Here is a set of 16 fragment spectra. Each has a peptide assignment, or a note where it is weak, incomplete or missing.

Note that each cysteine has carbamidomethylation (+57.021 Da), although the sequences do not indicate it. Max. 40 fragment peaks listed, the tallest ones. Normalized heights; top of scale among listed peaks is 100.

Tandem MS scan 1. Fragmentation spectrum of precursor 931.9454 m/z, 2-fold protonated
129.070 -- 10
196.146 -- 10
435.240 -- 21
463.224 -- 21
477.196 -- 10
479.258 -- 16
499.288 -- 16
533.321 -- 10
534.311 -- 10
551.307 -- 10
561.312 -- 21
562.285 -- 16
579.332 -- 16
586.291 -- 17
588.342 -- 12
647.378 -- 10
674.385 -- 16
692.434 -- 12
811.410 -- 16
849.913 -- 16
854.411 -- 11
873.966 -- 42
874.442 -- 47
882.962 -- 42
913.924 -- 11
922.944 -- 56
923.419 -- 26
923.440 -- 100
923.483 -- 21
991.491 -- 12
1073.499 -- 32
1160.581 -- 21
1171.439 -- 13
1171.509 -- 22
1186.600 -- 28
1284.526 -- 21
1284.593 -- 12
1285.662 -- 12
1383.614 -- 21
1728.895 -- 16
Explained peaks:
588.342	y5
854.411	y7
1171.509	y10
1284.593	y11
579.332	b5
499.288	y4-H2O
1186.600	y11-H3PO4
1285.662	y12-H3PO4
561.312	b5-H2O
991.491	b9-H2O
849.913	b15-H2O++
882.962	precursor-H3PO4++
922.944	precursor-H2O++
923.440	precursor-NH3++
ID: QLTHVLSDDS[Phospho]VAEQLK (prob. 85%) / QLTHVLS[Phospho]DDSVAEQLK (prob. 5%)
Localization is not certain.

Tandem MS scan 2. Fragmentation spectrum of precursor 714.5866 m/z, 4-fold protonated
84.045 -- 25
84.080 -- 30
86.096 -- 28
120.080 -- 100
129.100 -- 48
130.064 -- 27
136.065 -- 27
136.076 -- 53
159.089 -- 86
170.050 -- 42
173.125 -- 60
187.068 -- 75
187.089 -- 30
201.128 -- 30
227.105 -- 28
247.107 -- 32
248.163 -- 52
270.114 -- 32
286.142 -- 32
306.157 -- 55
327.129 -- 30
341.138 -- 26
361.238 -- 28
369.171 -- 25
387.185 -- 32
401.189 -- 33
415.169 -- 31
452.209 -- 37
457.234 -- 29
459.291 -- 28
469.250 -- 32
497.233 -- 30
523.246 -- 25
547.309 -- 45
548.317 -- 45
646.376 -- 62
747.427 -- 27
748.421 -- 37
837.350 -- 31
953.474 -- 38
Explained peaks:
248.163	y2
361.238	y3
547.309	y5
646.376	y6
747.427	y7
457.234	b5
953.474	b10
286.142	int(VAD)
387.185	int(TVAD)
497.233	int(PENGV)
84.045	E-H2O immonium
84.080	K-NH3 immonium
86.096	L/I immonium
120.080	F immonium
136.076	Y immonium
159.089	W immonium
ID: AAGEKPENGVFWESAGEGEYTVADITK (prob. 90%)

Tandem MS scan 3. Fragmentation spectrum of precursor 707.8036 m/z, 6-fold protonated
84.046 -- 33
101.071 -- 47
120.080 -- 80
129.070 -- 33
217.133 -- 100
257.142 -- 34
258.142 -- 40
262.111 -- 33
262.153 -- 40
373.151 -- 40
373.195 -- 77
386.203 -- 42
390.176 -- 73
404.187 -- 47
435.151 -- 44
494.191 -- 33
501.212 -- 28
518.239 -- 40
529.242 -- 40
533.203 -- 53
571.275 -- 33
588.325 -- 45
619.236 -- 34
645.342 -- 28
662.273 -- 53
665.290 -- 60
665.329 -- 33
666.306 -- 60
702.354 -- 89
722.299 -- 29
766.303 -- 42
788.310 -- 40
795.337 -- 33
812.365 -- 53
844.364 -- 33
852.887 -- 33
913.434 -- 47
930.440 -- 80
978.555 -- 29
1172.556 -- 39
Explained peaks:
645.342	y6
702.354	y7
930.440	y10
1172.556	y13
852.887	y17++
390.176	b3
518.239	b4
812.365	b6
258.142	y2-NH3
386.203	y3-NH3
571.275	y5-NH3
722.299	y15-NH3++
844.364	y17-NH3++
373.151	b3-NH3
501.212	b4-NH3
795.337	b6-NH3
435.151	int(FGDD)
84.046	E-H2O immonium
101.071	Q immonium
120.080	F immonium
ID: NFQQFFGDDSPFCQEGSPFQSSPFCQGGQGGNGGGQQQK (prob. 60%) / another sequence or form (prob. 40%)

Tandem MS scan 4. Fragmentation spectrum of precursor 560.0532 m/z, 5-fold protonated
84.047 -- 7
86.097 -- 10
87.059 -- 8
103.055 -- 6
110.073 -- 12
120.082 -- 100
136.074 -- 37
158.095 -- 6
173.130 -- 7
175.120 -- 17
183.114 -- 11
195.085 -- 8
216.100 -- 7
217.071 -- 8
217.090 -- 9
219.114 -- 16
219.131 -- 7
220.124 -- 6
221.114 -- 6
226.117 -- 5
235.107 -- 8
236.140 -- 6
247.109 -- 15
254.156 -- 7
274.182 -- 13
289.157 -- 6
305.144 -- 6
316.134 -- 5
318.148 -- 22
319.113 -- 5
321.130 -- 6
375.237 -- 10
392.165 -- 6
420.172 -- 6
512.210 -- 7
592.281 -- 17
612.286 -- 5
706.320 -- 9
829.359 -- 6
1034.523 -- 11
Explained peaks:
175.120	y1
274.182	y2
375.237	y3
592.281	y5
706.320	y6
1034.523	y9
247.109	b2
318.148	b3
829.359	b7
158.095	y1-NH3
183.114	b2-CH4SO
219.114	a2
216.100	int(SQ)
235.107	int(FS)
512.210	int(FSNY)
86.097	L/I immonium
110.073	H immonium
120.082	F immonium
136.074	Y immonium
ID: M[Oxidation]VAFSNYFFDTTQGHSQINGCTVR (prob. 90%)

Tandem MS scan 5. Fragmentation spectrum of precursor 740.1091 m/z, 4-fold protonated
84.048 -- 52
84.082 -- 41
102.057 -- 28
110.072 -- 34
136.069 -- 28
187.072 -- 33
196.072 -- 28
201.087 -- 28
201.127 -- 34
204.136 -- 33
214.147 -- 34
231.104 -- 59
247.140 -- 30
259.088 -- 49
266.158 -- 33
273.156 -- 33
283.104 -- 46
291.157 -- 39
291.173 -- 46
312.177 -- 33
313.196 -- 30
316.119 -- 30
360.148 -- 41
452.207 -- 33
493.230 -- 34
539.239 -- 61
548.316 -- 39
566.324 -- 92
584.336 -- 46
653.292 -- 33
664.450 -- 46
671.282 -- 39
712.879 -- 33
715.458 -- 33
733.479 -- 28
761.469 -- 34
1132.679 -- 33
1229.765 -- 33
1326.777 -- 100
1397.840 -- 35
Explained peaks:
204.136	y2
584.336	y6
712.879	y13++
273.156	y3-H2O
566.324	y6-H2O
1132.679	y11-H3PO4
1326.777	y13-H3PO4
1397.840	y14-H3PO4
539.239	b5-H2O
653.292	b6-H2O
84.082	K-NH3 immonium
ID: QLAEDNFGETEEVAPPT[Phospho]LRPVPPVSGK (prob. 50%) / QLAEDNFGETEEVAPPTLRPVPPVS[Phospho]GK (prob. 10%) / another sequence or form (prob. 40%)
Localization is not certain.

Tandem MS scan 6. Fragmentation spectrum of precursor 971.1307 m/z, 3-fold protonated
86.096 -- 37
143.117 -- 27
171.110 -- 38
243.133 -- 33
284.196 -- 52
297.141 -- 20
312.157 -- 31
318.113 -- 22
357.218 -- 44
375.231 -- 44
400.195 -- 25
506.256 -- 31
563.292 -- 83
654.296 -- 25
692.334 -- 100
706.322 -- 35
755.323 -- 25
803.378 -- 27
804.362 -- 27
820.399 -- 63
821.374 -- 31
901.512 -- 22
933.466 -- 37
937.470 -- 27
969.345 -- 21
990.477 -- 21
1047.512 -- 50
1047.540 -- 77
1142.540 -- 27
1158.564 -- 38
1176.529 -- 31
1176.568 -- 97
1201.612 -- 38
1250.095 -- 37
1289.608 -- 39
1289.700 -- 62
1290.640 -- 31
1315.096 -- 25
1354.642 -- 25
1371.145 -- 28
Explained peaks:
375.231	y3
506.256	y4
563.292	y5
692.334	y6
820.399	y7
933.466	y8
1047.512	y9
1176.568	y10
1371.145	y23++
171.110	b2
284.196	b3
755.323	b13++
357.218	y3-H2O
803.378	y7-NH3
1158.564	y10-H2O
706.322	b13-H3PO4++
143.117	a2
318.113	int(EGM)
400.195	int(RDQ)
86.096	L/I immonium
ID: AVIESENS[Phospho]AERDQLLENLQEGMEVK (prob. 50%) / AVIES[Phospho]ENSAERDQLLENLQEGMEVK (prob. 40%)
Localization is not certain.

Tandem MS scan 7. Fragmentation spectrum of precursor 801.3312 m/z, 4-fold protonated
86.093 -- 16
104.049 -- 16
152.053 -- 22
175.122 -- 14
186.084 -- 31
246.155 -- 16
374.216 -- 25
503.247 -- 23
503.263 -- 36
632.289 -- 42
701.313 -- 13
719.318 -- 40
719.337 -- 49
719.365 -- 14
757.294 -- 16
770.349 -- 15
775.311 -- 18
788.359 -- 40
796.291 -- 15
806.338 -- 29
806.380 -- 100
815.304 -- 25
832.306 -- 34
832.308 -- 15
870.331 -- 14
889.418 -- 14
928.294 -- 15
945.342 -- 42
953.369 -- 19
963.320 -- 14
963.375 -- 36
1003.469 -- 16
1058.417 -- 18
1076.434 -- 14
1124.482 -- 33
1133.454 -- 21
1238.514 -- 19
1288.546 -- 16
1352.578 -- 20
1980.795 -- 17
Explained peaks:
175.122	y1
246.155	y2
374.216	y3
503.263	y4
632.289	y5
719.337	y6
806.380	y7
1124.482	y10
1238.514	y11
186.084	b2
832.306	b9
1076.434	b11
1133.454	b12
701.313	y6-H2O
788.359	y7-H2O
1980.795	y20-H2O
945.342	b10-H2O
1058.417	b11-H2O
ID: NASNDGSEGMLGAGTGMDANGGNGNM[Oxidation]SSEEQAR (prob. 85%) / another sequence or form (prob. 15%)

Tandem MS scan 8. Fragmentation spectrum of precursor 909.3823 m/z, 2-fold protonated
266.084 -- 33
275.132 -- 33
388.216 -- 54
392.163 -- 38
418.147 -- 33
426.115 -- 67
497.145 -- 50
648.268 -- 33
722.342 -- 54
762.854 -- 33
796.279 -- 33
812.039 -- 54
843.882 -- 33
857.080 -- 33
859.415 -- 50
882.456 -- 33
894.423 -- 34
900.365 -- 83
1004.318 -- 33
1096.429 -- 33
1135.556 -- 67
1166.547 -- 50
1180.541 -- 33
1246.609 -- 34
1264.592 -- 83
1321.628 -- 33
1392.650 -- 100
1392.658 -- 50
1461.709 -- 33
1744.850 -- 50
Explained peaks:
266.084	y2
426.115	y3
497.145	y4
1096.429	y9
722.342	b7
859.415	b8
1135.556	b10
1264.592	b11
1321.628	b12
1392.658	b13
1246.609	b11-H2O
900.365	precursor-H2O++
ID: EAAEAIHHYLEGACSC (prob. 90%)

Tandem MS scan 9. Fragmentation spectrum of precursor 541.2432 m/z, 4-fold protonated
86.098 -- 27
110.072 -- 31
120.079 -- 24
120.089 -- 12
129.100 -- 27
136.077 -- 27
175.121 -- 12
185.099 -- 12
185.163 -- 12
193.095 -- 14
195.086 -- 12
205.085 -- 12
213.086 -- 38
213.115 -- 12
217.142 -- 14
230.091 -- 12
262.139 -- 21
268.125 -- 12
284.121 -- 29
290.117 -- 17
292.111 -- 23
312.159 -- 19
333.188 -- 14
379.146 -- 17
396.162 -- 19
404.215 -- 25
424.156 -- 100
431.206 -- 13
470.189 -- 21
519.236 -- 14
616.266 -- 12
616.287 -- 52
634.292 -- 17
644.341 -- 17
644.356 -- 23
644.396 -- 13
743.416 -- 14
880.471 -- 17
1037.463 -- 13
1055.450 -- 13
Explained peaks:
262.139	y2
404.215	y4
519.236	y5
616.287	y6
195.086	b2
424.156	b4
634.292	b6
1055.450	b10
129.100	y1-H2O
396.162	a4
213.086	int(PD)
284.121	int(PDA)
470.189	int(PDAAD)
86.098	L/I immonium
110.072	H immonium
120.079	F immonium
136.077	Y immonium
ID: HGDNPLNGYSICAFPDAADK (prob. 90%)

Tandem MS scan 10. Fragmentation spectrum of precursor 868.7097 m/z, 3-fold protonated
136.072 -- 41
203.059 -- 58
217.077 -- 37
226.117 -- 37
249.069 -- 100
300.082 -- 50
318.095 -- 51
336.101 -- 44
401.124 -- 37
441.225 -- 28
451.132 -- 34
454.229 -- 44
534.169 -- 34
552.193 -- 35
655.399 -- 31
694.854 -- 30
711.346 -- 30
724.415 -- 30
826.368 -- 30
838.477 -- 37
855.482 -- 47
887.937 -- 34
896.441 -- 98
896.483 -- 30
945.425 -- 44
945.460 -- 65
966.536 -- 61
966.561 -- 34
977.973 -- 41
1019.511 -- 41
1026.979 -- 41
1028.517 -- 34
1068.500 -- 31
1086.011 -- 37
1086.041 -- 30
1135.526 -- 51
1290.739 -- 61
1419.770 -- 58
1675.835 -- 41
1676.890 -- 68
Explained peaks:
249.069	y2
336.101	y3
451.132	y4
694.854	b12++
945.425	b17++
1026.979	b18++
318.095	y3-H2O
534.169	y5-H2O
966.536	b9-H3PO4
1419.770	b13-H3PO4
896.441	b17-H3PO4++
977.973	b18-H3PO4++
1028.517	b19-H3PO4++
1068.500	b19-H2O++
1086.011	b20-H3PO4++
226.117	int(PQ)
454.229	int(PQVE)
ID: RFHTLS[Phospho]GGKPQVEGAEDYTDSDD (prob. 60%) / RFHT[Phospho]LSGGKPQVEGAEDYTDSDD (prob. 30%)
Localization is not certain.

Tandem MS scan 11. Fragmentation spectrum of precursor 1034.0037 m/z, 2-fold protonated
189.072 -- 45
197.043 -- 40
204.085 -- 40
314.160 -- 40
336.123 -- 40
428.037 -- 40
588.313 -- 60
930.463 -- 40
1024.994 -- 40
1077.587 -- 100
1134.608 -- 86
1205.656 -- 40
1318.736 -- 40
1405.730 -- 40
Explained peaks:
588.313	y5
1077.587	y9
1134.608	y10
1205.656	y11
1318.736	y12
1024.994	precursor-H2O++
189.072	int(GM)
ID: NAQGMCSLAGFTQIVNEAR (prob. 90%)

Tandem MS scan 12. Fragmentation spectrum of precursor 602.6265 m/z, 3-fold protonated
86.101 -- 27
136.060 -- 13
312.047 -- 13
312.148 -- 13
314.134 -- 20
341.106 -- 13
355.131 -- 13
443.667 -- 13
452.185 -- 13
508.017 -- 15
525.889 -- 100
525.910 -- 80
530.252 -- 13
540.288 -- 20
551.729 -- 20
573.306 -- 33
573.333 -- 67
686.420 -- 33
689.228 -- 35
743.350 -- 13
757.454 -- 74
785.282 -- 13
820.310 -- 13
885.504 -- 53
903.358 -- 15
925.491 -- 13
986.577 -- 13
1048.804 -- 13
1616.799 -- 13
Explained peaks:
573.333	y5
686.420	y6
757.454	y7
885.504	y8
986.577	y9
820.310	b7
355.131	b3-H2O
689.228	b6-H2O
903.358	b8-H2O
ID: QDESCSLTQALPSELK (prob. 90%)

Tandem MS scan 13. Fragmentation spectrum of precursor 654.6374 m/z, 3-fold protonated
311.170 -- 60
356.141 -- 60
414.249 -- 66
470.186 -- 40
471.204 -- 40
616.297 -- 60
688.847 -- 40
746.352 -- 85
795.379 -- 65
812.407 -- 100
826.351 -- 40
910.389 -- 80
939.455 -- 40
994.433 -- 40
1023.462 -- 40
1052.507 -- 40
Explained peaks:
414.249	y4
910.389	y9
1023.462	y10
746.352	y14++
826.351	b8
939.455	b9
1052.507	b10
812.407	y9-H3PO4
ID: ADGINPEELLGNSS[Phospho]AAAPR (prob. 55%) / ADGINPEELLGNS[Phospho]SAAAPR (prob. 35%)
Localization is not certain.

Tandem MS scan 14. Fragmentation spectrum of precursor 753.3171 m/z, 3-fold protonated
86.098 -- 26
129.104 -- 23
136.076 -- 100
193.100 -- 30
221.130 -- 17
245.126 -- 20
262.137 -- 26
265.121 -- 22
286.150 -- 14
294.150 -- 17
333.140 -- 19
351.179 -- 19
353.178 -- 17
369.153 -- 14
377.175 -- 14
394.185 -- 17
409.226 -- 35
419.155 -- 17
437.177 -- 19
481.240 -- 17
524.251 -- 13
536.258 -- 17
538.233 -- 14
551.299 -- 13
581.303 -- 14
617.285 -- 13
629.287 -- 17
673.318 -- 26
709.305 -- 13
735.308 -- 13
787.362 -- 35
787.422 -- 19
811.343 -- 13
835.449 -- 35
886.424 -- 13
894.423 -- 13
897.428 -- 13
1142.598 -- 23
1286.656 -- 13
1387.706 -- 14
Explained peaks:
262.137	y2
629.287	y5
787.362	y7
394.185	y7++
886.424	y8
419.155	b4-H2O
136.076	Y immonium
ID: DGYTFVS[Phospho]HQQEVGTGYFDK (prob. 30%) / DGYT[Phospho]FVSHQQEVGTGYFDK (prob. 25%) / another sequence or form (prob. 45%)
Localization is not certain.

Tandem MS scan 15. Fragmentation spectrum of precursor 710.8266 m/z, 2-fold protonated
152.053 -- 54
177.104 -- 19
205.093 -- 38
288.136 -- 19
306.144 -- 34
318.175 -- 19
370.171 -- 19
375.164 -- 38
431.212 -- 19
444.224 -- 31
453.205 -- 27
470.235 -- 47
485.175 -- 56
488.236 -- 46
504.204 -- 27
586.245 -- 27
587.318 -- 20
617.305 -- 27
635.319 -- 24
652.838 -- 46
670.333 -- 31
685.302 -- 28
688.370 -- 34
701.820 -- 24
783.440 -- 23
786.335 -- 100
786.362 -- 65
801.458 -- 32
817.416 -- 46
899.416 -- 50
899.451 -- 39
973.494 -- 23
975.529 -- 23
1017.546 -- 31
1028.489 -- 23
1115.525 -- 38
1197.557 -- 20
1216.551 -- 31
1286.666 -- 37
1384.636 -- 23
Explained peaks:
318.175	y3
485.175	y4
685.302	y6
786.335	y7
899.416	y8
1216.551	y11
205.093	b2
306.144	b3
587.318	y6-H3PO4
688.370	y7-H3PO4
801.458	y8-H3PO4
288.136	b3-H2O
375.164	b4-H2O
504.204	b5-H2O
617.305	b6-H2O
817.416	b8-H2O
177.104	a2
701.820	precursor-H2O++
431.212	int(TSEI)
ID: GFTSEITVTS[Phospho]NGK (prob. 90%) / GFTSEITVT[Phospho]SNGK (prob. 10%)
Localization is not certain.

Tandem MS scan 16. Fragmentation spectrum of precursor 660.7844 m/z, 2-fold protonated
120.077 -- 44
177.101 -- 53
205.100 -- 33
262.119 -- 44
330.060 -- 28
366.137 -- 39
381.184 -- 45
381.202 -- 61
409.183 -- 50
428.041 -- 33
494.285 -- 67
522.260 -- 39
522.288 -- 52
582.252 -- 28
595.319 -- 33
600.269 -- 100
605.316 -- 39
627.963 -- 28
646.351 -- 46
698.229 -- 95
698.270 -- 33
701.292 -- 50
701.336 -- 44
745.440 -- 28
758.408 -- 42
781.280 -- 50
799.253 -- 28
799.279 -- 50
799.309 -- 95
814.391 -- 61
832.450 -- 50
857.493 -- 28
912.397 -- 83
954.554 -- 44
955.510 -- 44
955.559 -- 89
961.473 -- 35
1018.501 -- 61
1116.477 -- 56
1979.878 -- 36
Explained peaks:
698.229	y6
799.279	y7
1116.477	y10
205.100	b2
262.119	b3
409.183	b4
600.269	y6-H3PO4
781.280	y7-H2O
814.391	y8-H3PO4
961.473	y9-H3PO4
1018.501	y10-H3PO4
605.316	b6-H2O
177.101	a2
ID: GFGFITPDDGS[Phospho]K (prob. 90%)

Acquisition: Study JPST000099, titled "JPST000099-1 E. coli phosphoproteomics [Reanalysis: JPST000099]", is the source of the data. The biological source of the sample is Escherichia coli. The protein sample was treated with trypsin for digestion. Instrument: TripleTOF 5600.